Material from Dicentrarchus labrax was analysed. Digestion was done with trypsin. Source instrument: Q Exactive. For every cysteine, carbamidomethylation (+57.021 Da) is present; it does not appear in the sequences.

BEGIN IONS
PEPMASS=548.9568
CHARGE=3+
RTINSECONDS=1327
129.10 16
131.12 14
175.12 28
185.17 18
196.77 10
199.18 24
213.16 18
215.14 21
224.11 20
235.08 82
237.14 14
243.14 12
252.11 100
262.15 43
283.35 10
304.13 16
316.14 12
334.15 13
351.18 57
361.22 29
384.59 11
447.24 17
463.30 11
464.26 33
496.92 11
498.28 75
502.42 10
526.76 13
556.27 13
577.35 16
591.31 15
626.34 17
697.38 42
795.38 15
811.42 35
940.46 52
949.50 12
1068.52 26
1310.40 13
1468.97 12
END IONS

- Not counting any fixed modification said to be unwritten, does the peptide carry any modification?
  The answer is no.

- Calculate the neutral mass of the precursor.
  Computed: 1643.849 Da. Method: (m/z − 1.00728) × 3.

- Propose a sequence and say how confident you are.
  NHVILQENAQHVSR (confidence 99%)

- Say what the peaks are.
  175.12 = y1, 185.17 = internal VI-CO, 213.16 = internal VI, 224.11 = a2, 235.08 = b2-NH3, 237.14 = internal HV, 252.11 = b2, 262.15 = y2, 334.15 = b3-NH3, 351.18 = b3, 361.22 = y3, 447.24 = b4-NH3, 464.26 = b4, 498.28 = y4, 577.35 = b5, 591.31 = y10²⁺, 626.34 = y5, 697.38 = y6, 811.42 = y7, 940.46 = y8, 1068.52 = y9

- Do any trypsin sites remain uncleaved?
  Missed cleavages: none.

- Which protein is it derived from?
  CWF19-like protein 1 (cwf19l1, A0A8C4HAU5), residues 210 to 223.

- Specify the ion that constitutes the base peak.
  Identity of m/z 252.11: b2 - the first 2 residues (NH), charge 1+.

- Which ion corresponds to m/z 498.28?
  The ion observed at m/z 498.28 is y4. It represents the last 4 residues (HVSR), charge 1+.